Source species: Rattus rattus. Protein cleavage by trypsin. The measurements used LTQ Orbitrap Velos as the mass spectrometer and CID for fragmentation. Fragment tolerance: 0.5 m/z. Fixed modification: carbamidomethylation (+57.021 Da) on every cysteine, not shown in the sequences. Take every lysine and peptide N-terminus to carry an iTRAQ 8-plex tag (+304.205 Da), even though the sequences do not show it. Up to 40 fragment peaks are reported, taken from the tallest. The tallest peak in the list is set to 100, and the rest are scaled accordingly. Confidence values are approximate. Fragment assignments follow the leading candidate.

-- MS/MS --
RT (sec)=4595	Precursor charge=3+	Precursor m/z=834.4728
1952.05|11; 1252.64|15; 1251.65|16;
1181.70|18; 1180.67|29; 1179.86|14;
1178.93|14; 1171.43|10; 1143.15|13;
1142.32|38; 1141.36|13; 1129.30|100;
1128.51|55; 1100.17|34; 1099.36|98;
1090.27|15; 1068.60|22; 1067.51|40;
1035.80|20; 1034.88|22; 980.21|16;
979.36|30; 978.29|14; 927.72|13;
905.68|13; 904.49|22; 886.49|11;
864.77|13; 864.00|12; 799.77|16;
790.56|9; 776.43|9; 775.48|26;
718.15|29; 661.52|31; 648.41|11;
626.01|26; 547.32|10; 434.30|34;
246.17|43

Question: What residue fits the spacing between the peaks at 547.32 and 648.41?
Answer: The interval measures 101.09 and matches threonine (T), residue mass 101.05.

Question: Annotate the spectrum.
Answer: 246.17 y(2)+; 434.30 b(1)+; 547.32 b(2)+; 626.01 b(6)++; 648.41 b(3)+; 661.52 b(7)++; 718.15 b(8)++; 775.48 y(7)+; 776.43 y(7)+ M+1; 790.56 a(5)+ or b(9)-H2O++; 799.77 b(9)++; 864.00 b(10)++; 886.49 y(8)-H2O+; 904.49 y(8)+; 905.68 y(8)+ M+1; 927.72 y(14)++; 978.29 y(15)++; 979.36 b(12)++; 1034.88 y(16)++; 1067.51 y(9)+; 1068.60 y(9)+ M+1; 1128.51 b(15)++; 1180.67 y(10)+; 1181.70 y(10)+ M+1; 1251.65 y(11)+; 1252.64 y(11)+ M+1

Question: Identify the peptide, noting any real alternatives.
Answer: ELTGLKALYETELADAR
Estimated confidence: 99%
Also possible: none

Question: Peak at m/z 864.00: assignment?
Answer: m/z 864.00 = b(10)++; the first 10 residues (ELTGLKALYE), charge 2+.

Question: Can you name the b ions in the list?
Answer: b1, b2, b3, b6, b7, b8, b9, b10, b12 and b15.